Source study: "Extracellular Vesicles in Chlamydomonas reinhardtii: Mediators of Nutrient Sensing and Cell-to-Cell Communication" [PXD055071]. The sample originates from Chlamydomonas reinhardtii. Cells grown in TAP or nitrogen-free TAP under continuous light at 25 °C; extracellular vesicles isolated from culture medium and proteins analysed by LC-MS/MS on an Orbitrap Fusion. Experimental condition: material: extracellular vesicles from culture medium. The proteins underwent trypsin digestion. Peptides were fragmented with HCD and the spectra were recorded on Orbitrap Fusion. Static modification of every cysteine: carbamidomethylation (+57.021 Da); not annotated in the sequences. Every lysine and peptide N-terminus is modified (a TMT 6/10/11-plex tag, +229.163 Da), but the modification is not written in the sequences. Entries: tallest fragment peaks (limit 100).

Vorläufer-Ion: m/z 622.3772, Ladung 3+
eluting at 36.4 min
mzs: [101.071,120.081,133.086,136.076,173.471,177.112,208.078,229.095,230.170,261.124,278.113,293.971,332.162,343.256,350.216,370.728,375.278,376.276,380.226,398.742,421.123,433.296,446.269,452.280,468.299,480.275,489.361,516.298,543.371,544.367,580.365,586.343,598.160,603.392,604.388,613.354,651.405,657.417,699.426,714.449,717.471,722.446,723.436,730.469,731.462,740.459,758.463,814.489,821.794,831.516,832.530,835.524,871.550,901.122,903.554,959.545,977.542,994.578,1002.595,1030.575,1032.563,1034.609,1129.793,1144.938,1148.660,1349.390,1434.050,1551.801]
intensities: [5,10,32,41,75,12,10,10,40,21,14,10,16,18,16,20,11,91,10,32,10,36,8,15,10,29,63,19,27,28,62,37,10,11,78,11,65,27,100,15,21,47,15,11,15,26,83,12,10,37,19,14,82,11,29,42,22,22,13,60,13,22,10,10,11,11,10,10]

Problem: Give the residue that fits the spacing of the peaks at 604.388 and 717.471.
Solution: Observed 113.083, residue mass 113.084, matched to leucine or isoleucine (L/I).

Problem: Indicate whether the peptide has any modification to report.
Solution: Modifications to report: none.

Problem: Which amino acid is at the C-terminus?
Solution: Lysine (K)

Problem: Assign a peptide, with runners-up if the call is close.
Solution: SLLNTLYNLDIK, 98%

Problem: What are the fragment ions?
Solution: 136.076: immonium Y, 230.170: whole tag, 376.276: y1+, 489.361: y2+, 543.371: b3+, 604.388: y3+, 657.417: b4+, 717.471: y4+, 730.469: a5+, 740.459: b5-H2O+, 758.463: b5+, 814.489: y5-NH3+, 831.516: y5+, 871.550: b6+, 994.578: y6+, 1034.609: b7+, 1148.660: b8+

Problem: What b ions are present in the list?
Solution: b3, b4, b5, b6, b7 and b8.

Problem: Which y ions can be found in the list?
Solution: y1, y2, y3, y4, y5 and y6.

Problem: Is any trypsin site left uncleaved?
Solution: It has none.